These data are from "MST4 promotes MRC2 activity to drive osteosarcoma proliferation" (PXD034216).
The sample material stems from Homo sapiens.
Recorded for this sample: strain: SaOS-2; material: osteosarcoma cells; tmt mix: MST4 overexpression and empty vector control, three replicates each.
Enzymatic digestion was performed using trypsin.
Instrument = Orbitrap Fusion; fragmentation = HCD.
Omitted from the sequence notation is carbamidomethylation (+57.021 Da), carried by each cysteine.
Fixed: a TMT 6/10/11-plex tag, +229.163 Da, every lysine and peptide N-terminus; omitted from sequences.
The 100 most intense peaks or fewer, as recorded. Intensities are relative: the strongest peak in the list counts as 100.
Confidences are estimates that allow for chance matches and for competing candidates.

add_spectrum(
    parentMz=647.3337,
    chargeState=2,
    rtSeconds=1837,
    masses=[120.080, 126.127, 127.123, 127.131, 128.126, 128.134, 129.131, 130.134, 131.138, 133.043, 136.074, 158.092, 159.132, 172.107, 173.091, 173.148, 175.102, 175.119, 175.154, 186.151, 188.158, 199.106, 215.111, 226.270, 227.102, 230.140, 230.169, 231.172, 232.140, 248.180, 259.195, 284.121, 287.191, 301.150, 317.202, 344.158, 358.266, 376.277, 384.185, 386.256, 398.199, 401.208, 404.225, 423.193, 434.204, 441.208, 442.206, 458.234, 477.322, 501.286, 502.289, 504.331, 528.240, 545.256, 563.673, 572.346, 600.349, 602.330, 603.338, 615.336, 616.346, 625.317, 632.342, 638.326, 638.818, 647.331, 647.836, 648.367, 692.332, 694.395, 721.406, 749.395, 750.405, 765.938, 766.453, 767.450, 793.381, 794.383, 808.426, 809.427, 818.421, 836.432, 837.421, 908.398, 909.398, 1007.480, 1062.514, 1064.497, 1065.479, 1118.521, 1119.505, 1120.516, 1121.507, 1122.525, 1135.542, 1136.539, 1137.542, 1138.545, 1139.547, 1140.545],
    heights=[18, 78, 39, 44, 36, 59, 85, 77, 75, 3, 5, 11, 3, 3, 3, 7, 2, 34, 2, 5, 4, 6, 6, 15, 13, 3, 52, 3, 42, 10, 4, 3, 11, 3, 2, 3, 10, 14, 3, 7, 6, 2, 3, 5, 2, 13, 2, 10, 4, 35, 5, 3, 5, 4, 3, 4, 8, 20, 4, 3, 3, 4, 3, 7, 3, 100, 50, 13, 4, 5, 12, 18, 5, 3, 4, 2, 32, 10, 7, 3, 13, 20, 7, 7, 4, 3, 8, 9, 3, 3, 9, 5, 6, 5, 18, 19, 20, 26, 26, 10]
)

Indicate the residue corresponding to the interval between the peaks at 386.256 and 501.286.
The gap comes to 115.030. The residue that fits is asparagine (N) with deamidation, residue mass 115.027.

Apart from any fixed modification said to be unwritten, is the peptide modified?
Yes, specifically deamidation on N3.

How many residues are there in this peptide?
Length: 10 residues.

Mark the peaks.
175.119 y1, 232.140 y2, 458.234 y4, 692.332 y6, 793.381 y7, 908.398 y8, 1007.480 y9, 287.191 b1, 386.256 b2, 501.286 b3, 602.330 b4, 749.395 b5, 836.432 b6, 1062.514 b8, 158.092 y1-NH3, 215.111 y2-NH3, 344.158 y3-NH3, 441.208 y4-NH3, 528.240 y5-NH3, 818.421 b6-H2O, 259.195 a1, 358.266 a2, 721.406 a5, 638.326 parent-H2O^2, 638.818 parent-NH3^2, 647.331 parent^2, 199.106 int PE-CO, 227.102 int PE, 284.121 int PEG, 120.080 immonium F, 230.169 tag ion, 126.127 tag reporter, 127.123 tag reporter, 127.131 tag reporter, 128.126 tag reporter, 128.134 tag reporter, 129.131 tag reporter, 130.134 tag reporter, 131.138 tag reporter, 231.172 tag ion 13C, 502.289 b3 13C, 603.338 b4 13C, 647.836 parent^2 13C, 750.405 b5 13C, 794.383 y7 13C, 909.398 y8 13C

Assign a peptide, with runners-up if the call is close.
- GVN[Deamidated]TFSPEGR | almost certain, 99%

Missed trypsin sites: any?
No site was missed.